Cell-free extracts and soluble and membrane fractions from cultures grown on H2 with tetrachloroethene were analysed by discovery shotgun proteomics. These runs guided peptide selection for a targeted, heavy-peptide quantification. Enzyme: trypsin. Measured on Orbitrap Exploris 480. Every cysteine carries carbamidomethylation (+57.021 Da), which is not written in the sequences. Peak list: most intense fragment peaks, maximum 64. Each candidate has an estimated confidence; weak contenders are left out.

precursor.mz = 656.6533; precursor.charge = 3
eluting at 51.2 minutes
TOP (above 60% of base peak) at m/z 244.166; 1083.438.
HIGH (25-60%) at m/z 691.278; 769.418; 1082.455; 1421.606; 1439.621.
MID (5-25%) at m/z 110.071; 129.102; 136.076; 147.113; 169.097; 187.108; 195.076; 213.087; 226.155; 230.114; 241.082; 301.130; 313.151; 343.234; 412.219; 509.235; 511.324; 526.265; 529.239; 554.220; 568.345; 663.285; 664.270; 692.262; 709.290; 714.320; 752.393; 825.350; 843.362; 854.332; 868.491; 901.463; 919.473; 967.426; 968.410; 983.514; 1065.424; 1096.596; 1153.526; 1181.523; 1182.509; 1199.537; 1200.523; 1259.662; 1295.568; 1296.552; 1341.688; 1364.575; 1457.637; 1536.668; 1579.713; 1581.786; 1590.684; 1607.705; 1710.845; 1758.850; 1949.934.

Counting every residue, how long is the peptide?
19 residues long.

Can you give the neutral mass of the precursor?
1966.938 Da = 3 × (m/z − 1.00728).

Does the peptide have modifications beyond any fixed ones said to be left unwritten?
No, nothing to report.

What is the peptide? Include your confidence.
QEEGGAHYLDVNSGPAVPK - 99%

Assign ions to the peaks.
- imm H, 110.07
- y1-H2O, 129.10
- imm Y, 136.08
- y1, 147.11
- internal PA, 169.10
- y2-H2O, 226.16
- a2, 230.11
- b2-NH3, 241.08
- y2, 244.17
- internal HY, 301.13
- internal SGPA, 313.15
- y3, 343.23
- y5, 511.32
- internal HYLD, 529.24
- b6-H2O, 554.22
- y6, 568.35
- b7-H2O, 691.28
- b7-NH3, 692.26
- b7, 709.29
- y8-NH3, 752.39
- y8, 769.42
- y9, 868.49
- b9-H2O, 967.43
- b9-NH3, 968.41
- y10, 983.51
- b10-H2O, 1082.46
- b10-NH3, 1083.44
- y11, 1096.60
- b11-H2O, 1181.52
- b11-NH3, 1182.51
- b11, 1199.54
- y12, 1259.66
- b12-H2O, 1295.57
- b12-NH3, 1296.55
- b14-H2O, 1439.62
- b14, 1457.64
- b15-H2O, 1536.67
- b16-H2O, 1607.71
- y17, 1710.85

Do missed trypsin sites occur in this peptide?
None present.

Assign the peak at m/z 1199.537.
The peak at m/z 1199.537 comes from b11, that is, the first 11 residues (QEEGGAHYLDV), charge 1+.

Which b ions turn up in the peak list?
b7, b11 and b14.